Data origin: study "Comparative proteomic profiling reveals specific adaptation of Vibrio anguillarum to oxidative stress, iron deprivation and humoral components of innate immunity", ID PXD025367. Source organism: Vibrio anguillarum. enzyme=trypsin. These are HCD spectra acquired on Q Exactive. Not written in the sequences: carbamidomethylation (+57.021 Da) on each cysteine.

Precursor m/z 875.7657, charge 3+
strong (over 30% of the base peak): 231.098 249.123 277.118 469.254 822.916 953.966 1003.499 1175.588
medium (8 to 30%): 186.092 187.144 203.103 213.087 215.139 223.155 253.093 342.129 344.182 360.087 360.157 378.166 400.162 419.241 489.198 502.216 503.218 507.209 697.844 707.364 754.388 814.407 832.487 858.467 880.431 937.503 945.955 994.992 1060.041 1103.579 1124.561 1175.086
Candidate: FETEIVFDHINEVDFSQRPFR (0.99)
Mods: none
Formula: C120H173N31O36
Calculated mass: 2624.2660 Da
Error: +3.5 ppm
Explained intensity: 85%
Protein match: Thioredoxin reductase (trxB, A0ABD4QUY8)
Neutral mass: 2624.275 Da
Fragment ions:
ET-CO internal: 203.103
ET-H2O internal: 213.087
ET internal: 231.098
a2: 249.123
DH internal: 253.093
b2: 277.118
TEI internal: 344.182
b3-H2O: 360.157
b3: 378.166
FDH internal: 400.162
y3: 419.241
y7++: 469.254
b4-H2O: 489.198
b4: 507.209
y11++: 697.844
y12++: 754.388
y13-NH3++: 814.407
y13++: 822.916
y14++: 880.431
y7: 937.503
y15++: 953.966
y16-NH3++: 994.992
y16++: 1003.499
y17++: 1060.041
y18++: 1124.561
y19++: 1175.086
y19++ isotope: 1175.588